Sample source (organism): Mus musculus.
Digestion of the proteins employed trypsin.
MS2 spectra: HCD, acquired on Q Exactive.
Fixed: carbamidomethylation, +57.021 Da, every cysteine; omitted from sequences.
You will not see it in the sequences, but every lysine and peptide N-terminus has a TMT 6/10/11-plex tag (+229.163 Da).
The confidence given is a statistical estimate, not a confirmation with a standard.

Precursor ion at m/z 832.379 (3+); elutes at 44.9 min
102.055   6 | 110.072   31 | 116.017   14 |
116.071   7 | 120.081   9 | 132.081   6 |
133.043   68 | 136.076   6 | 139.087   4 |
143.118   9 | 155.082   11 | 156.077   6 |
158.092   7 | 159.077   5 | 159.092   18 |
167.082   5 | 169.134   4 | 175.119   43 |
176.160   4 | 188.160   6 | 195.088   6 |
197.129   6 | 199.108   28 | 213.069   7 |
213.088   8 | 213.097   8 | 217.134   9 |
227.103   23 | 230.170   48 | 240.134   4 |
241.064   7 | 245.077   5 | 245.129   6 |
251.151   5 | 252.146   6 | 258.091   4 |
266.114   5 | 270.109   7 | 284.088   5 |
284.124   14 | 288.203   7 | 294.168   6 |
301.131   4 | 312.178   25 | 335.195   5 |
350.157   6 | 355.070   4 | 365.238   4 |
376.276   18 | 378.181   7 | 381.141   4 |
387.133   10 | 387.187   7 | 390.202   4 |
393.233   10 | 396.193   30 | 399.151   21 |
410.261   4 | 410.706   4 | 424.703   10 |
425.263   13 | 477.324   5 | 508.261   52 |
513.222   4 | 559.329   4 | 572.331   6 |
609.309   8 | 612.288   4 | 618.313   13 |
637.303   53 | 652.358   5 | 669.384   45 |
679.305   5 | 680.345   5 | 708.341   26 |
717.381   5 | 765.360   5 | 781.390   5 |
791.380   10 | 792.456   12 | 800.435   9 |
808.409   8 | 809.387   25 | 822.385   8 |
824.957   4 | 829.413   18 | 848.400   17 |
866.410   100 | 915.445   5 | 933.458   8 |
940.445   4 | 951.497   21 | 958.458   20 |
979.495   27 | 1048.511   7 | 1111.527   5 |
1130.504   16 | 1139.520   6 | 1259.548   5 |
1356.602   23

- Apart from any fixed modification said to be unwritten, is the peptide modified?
  The answer is no.

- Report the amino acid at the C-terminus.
  The residue is arginine (R).

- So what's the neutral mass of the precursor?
  (m/z − 1.00728) × 3 = 2494.115 Da.

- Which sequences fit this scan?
  YDEATGLCPEGDECPFLHR
Confidence in the match: 99%
Other candidates: -

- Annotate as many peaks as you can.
  b6 at 866.410, C(cam) immonium at 133.043, b3 at 637.303, b2 at 508.261, whole tag at 230.170, y5 at 669.384, y1 at 175.119, H immonium at 110.072, internal PE-CO at 199.108, b7 at 979.495, b4 at 708.341, b5 at 809.387, y2 at 312.178, y11 at 1356.602, internal PE at 227.103, a7 at 951.497, internal PEGD at 399.151, y7 at 958.458, y6 at 829.413, b6-H2O at 848.400, y9 at 1130.504, internal PEG at 284.124, y3 at 425.263, b5-H2O at 791.380, b1 at 393.233, internal CPE at 387.133, F immonium at 120.081, internal PF-CO at 217.134, a3 at 609.309, y1-NH3 at 158.092, y4 at 572.331, Y immonium at 136.076, internal PF at 245.129, b8 at 1139.520, y2-H2O at 294.168, E immonium at 102.055, a5 at 781.390, y10 at 1259.548, internal TG at 159.077, internal PEG-H2O at 266.114, a4 at 680.345, a8 at 1111.527, internal LH at 251.151, y5-NH3 at 652.358, y5++ at 335.195, internal DE at 245.077, internal CP at 258.091, a1 at 365.238, y7-H2O at 940.445

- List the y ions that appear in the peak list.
  y1, y2, y3, y4, y5, y6, y7, y9, y10 and y11.

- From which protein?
  RING finger protein unkempt homolog (Unk, Q8BL48), residues 93 to 111.